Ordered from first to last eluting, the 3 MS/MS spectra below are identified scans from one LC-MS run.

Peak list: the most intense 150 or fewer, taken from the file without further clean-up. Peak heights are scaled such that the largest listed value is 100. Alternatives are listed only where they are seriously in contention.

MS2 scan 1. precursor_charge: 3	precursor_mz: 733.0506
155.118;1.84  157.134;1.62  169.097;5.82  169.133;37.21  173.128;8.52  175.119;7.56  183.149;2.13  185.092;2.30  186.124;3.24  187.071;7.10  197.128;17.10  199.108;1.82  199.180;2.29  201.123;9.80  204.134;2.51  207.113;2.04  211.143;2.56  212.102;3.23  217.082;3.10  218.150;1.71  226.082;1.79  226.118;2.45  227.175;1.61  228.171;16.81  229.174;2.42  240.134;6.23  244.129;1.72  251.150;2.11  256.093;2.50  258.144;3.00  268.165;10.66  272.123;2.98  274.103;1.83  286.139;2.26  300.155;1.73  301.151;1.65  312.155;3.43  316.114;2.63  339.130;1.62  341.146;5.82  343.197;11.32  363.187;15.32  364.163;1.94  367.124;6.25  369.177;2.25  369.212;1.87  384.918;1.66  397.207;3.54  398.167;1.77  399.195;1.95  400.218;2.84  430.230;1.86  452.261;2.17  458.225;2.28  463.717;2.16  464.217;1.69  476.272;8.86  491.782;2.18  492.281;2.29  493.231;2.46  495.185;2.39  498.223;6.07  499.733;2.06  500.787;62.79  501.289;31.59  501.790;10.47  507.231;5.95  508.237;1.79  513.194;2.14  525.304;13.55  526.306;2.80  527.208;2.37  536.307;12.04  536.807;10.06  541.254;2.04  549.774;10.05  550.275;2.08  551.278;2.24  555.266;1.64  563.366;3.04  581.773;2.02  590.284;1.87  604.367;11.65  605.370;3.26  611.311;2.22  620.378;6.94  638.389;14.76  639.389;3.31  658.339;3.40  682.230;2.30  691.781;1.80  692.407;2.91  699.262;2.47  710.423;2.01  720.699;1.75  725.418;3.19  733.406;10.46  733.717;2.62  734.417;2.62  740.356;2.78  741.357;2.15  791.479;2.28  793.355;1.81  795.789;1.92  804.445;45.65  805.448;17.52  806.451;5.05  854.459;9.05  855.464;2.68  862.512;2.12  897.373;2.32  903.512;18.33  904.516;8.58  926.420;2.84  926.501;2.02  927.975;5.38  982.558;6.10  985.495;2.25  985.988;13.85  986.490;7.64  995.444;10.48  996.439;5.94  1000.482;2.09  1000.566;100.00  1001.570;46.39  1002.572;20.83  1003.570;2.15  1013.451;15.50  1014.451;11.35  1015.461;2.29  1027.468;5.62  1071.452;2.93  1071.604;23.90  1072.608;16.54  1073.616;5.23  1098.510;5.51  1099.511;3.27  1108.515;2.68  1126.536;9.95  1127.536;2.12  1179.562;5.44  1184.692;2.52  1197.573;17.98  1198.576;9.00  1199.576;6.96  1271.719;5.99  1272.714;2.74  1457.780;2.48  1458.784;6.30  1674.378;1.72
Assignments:
y(3) +SEK: 363.187
y(4) +L: 476.272
y(5) +K: 604.367
y(7) +AE: 804.445
y(8) +V: 903.512
y(8)^2: 452.261
y(9) +P: 1000.566
y(9)^2: 500.787
y(10) +A: 1071.604
y(10)^2: 536.307
y(11) +L: 1184.692
y(12) +S: 1271.719
y(14) +GE: 1457.780
y(18)^2: 927.975
y(19)^2 +N[Deamidated]: 985.495
b(2) +VK: 228.171
b(3) +N[Deamidated]: 343.197
b(4) +G: 400.218
b(6) +PN: 611.311
b(7) +E: 740.356
b(8)^2 +G: 399.195
b(9) +E: 926.420
b(9)^2: 463.717
b(10) +S: 1013.451
b(10)^2: 507.231
b(11) +L: 1126.536
b(12) +A: 1197.573
y(2)-H2O: 258.144
y(9)-H2O: 982.558
y(9)-H2O^2: 491.782
b(2)-NH3: 211.143
b(5)-H2O^2: 240.134
b(10)-H2O: 995.444
b(10)-H2O^2: 498.223
b(12)-H2O: 1179.562
b(12)-H2O^2: 590.284
internal AP: 169.097
internal PV-CO: 169.133
internal SL-CO: 173.128
internal EG: 187.071
internal PV: 197.128
internal SL: 201.123
internal PN: 212.102
internal ES: 217.082
internal KN[Deamidated]: 244.129
internal GES-H2O: 256.093
internal APV: 268.165
internal GES: 274.103
internal VAE: 300.155
internal KN[Deamidated]G: 301.151
internal EGE: 316.114
internal PNE: 341.146
internal SLAP: 369.212
internal PVAE: 397.207
internal GPNE: 398.167
internal PVAEK: 525.304
internal PNEGE: 527.208
internal PVAEKL: 638.389
b(2) 13C: 229.174
b(9)^2 13C: 464.217
y(9)-H2O^2 13C: 492.281
y(9)^2 13C: 501.289
y(9)^2 13C2: 501.790
internal PVAEK 13C: 526.306
y(10)^2 13C: 536.807
y(5) 13C: 605.370
internal PVAEKL 13C: 639.389
b(7) 13C: 741.357
y(7) 13C: 805.448
y(7) 13C2: 806.451
y(8) 13C: 904.516
b(10)-H2O 13C: 996.439
y(9) 13C: 1001.570
y(9) 13C2: 1002.572
y(9) 13C3: 1003.570
b(10) 13C: 1014.451
b(10) 13C2: 1015.461
y(10) 13C: 1072.608
y(10) 13C2: 1073.616
b(11) 13C: 1127.536
b(12) 13C: 1198.576
b(12) 13C2: 1199.576
y(12) 13C: 1272.714
Rank 1: VKN[Deamidated]GPNEGESLAPVAEKLSEK
Confidence: confident
Runners-up: none in contention

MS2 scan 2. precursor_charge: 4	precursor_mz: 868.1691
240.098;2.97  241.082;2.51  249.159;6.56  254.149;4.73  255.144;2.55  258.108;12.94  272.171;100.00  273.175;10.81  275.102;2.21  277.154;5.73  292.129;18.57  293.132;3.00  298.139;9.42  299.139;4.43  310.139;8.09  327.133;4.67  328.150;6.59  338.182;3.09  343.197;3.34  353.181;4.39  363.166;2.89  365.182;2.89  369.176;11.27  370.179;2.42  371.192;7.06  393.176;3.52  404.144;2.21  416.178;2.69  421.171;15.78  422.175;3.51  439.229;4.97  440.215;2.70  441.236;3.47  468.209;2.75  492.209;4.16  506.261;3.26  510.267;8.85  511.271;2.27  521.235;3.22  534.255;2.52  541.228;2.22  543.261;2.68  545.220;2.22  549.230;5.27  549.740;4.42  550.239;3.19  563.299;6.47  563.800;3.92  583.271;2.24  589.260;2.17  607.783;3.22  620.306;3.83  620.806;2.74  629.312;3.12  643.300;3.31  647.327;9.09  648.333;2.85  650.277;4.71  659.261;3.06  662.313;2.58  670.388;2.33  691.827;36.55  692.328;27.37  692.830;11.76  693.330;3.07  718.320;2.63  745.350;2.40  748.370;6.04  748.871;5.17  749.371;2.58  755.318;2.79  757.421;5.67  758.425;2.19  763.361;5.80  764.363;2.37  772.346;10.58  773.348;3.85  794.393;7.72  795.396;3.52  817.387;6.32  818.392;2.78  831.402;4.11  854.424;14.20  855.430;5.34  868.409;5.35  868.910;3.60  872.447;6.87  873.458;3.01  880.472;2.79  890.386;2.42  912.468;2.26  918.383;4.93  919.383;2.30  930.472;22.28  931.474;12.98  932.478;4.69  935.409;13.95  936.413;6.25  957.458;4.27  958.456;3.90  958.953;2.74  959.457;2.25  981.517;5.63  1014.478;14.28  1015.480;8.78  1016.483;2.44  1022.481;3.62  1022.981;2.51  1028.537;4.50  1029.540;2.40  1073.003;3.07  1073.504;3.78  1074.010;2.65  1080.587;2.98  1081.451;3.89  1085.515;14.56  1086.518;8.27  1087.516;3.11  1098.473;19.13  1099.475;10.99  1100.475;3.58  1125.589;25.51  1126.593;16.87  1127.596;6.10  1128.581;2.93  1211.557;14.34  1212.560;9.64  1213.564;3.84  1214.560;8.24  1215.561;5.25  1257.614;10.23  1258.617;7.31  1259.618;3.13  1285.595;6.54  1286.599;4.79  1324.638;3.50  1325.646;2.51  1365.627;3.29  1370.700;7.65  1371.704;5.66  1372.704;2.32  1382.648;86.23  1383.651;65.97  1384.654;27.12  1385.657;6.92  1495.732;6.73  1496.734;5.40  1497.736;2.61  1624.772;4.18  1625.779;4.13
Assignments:
y(2) +YR: 338.182
y(3) +T: 439.229
y(4) +A: 510.267
y(5) +H: 647.327
y(6) +F: 794.393
y(7) +Y: 957.458
y(8) +G: 1014.478
y(9) +A: 1085.515
y(9)^2: 543.261
y(10) +E: 1214.560
y(10)^2: 607.783
y(11) +A: 1285.595
y(11)^2: 643.300
y(12) +P: 1382.648
y(12)^2: 691.827
y(13) +I: 1495.732
y(13)^2: 748.370
y(14) +E: 1624.772
y(18)^2: 1022.481
y(19)^2 +T: 1073.003
b(4): 416.178
b(5) +E: 545.220
b(6) +N: 659.261
b(7) +L: 772.346
b(8) +Y: 935.409
b(8)^2: 468.209
b(9) +Y: 1098.473
b(9)^2: 549.740
b(10) +I: 1211.557
b(11) +I: 1324.638
y(5)-H2O: 629.312
y(9)-H2O^2: 534.255
y(12)-NH3: 1365.627
b(7)-NH3: 755.318
b(8)-NH3: 918.383
b(9)-NH3: 1081.451
b(9)-NH3^2: 541.228
internal QE-H2O: 240.098
internal LY-CO: 249.159
internal QE: 258.108
internal LY: 277.154
internal YQ: 292.129
internal PAE: 298.139
internal YY-CO: 299.139
internal YY: 327.133
internal ITGA: 343.197
internal QEI-H2O: 353.181
internal AYQ: 363.166
internal PAEA: 369.176
internal QEI: 371.192
internal TGAY: 393.176
internal YQE: 421.171
internal LYY: 440.215
internal AYQE: 492.209
internal PAEAGY: 589.260
internal YQ 13C: 293.132
internal PAEA 13C: 370.179
internal YQE 13C: 422.175
y(4) 13C: 511.271
b(9)^2 13C: 550.239
y(5) 13C: 648.333
y(12)^2 13C: 692.328
y(12)^2 13C2: 692.830
y(12)^2 13C3: 693.330
y(13)^2 13C: 748.871
y(13)^2 13C2: 749.371
b(7) 13C: 773.348
y(6) 13C: 795.396
b(8)-NH3 13C: 919.383
b(8) 13C: 936.413
y(7) 13C: 958.456
y(7) 13C2: 959.457
y(8) 13C: 1015.480
y(8) 13C2: 1016.483
y(18)^2 13C: 1022.981
y(19)^2 13C: 1073.504
y(19)^2 13C2: 1074.010
y(9) 13C: 1086.518
y(9) 13C2: 1087.516
b(9) 13C: 1099.475
b(9) 13C2: 1100.475
b(10) 13C: 1212.560
b(10) 13C2: 1213.564
y(10) 13C: 1215.561
y(11) 13C: 1286.599
b(11) 13C: 1325.646
y(12) 13C: 1383.651
y(12) 13C2: 1384.654
y(12) 13C3: 1385.657
y(13) 13C: 1496.734
y(13) 13C2: 1497.736
y(14) 13C: 1625.779
Rank 1: GDKDENLYYIITGAYQEIPAEAGYFHATYR with an M+1 precursor
Confidence: confident
Runners-up: none in contention

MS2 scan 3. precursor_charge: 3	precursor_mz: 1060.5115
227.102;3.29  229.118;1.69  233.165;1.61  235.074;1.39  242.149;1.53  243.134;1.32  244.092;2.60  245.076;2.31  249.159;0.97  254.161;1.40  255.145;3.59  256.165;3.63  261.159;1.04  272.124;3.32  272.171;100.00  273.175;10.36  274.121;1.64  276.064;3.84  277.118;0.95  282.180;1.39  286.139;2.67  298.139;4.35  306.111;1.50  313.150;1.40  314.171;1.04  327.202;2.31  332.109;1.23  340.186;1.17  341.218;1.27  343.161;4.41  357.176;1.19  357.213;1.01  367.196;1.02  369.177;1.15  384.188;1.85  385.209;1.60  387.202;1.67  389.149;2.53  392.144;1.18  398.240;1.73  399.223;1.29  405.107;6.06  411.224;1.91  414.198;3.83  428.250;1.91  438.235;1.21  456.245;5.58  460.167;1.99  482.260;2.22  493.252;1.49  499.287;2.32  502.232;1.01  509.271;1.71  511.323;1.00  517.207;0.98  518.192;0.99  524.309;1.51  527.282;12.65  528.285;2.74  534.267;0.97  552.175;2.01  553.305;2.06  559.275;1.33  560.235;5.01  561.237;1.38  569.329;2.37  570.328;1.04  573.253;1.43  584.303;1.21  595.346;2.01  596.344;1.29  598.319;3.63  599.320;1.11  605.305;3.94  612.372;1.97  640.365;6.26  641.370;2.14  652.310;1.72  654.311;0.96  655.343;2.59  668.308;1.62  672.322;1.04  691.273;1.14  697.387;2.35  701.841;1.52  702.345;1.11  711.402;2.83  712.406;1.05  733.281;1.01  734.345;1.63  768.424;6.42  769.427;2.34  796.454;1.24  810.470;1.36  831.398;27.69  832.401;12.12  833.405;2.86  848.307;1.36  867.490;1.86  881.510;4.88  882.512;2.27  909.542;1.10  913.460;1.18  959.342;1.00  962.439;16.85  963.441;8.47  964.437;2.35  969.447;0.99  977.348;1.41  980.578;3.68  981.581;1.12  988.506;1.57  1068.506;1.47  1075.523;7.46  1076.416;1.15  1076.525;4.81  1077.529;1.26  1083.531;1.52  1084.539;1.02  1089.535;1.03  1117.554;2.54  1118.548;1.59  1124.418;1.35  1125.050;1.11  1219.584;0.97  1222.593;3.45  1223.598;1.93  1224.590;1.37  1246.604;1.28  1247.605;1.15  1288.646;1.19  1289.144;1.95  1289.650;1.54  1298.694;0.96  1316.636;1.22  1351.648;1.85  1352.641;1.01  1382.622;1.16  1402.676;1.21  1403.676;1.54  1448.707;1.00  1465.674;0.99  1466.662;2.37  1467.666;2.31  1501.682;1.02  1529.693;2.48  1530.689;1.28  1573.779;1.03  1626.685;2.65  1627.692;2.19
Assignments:
y(2) +PR: 272.171
y(3) +D: 387.202
y(4) +F: 534.267
y(5) +A: 605.305
y(6) +E: 734.345
y(7) +P: 831.398
y(8) +M: 962.439
y(9) +I: 1075.523
y(10) +F: 1222.593
y(12) +DE: 1466.662
y(13) +C[Carbamidomethyl]: 1626.685
b(3) +LAA: 256.165
b(4) +A: 327.202
b(5) +E: 456.245
b(6) +A: 527.282
b(7) +I: 640.365
b(8) +A: 711.402
b(9) +G: 768.424
b(10) +L: 881.510
b(11) +V: 980.578
y(2)-H2O: 254.161
y(2)-NH3: 255.145
b(5)-H2O: 438.235
b(6)-H2O: 509.271
a(5): 428.250
a(6): 499.287
a(7): 612.372
internal PE: 227.102
internal FI-CO: 233.165
internal QL: 242.149
internal DQ: 244.092
internal ED: 245.076
internal FI: 261.159
internal AAE: 272.124
internal LC[Carbamidomethyl]: 274.121
internal C[Carbamidomethyl]D: 276.064
internal EF: 277.118
internal PEA: 298.139
internal EAI: 314.171
internal SED: 332.109
internal AGLV: 341.218
internal AAAE: 343.161
internal DQL: 357.176
internal GLVS: 357.213
internal AEAI: 385.209
internal LC[Carbamidomethyl]D: 389.149
internal DEF: 392.144
internal C[Carbamidomethyl]DE: 405.107
internal SEDQ: 460.167
internal DQLC[Carbamidomethyl]: 517.207
internal LC[Carbamidomethyl]DE: 518.192
internal C[Carbamidomethyl]DEF: 552.175
internal PEAFD: 560.235
y(2) 13C: 273.175
b(6) 13C: 528.285
internal PEAFD 13C: 561.237
b(7) 13C: 641.370
b(8) 13C: 712.406
b(9) 13C: 769.427
y(7) 13C: 832.401
y(7) 13C2: 833.405
b(10) 13C: 882.512
y(8) 13C: 963.441
y(8) 13C2: 964.437
b(11) 13C: 981.581
y(9) 13C: 1076.525
y(9) 13C2: 1077.529
y(10) 13C: 1223.598
y(12) 13C: 1467.666
y(13) 13C: 1627.692
Rank 1: LAAAEAIAGLVSEDQLC[Carbamidomethyl]DEFIMPEAFDPR with an M+1 precursor
Confidence: confident
Runners-up: none in contention

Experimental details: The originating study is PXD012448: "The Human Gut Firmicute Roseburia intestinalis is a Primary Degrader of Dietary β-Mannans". The sample was taken from Roseburia intestinalis L1-82. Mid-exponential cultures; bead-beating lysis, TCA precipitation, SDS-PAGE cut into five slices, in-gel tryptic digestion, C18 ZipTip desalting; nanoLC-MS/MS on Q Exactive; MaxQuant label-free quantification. Conditions of this sample: strain: L1-82; genome: PRJNA30005; medium: YCFA with 0.5% glucose; time: mid-exponential phase. The proteins underwent trypsin digestion. Recorded with HCD fragmentation (instrument: Q Exactive).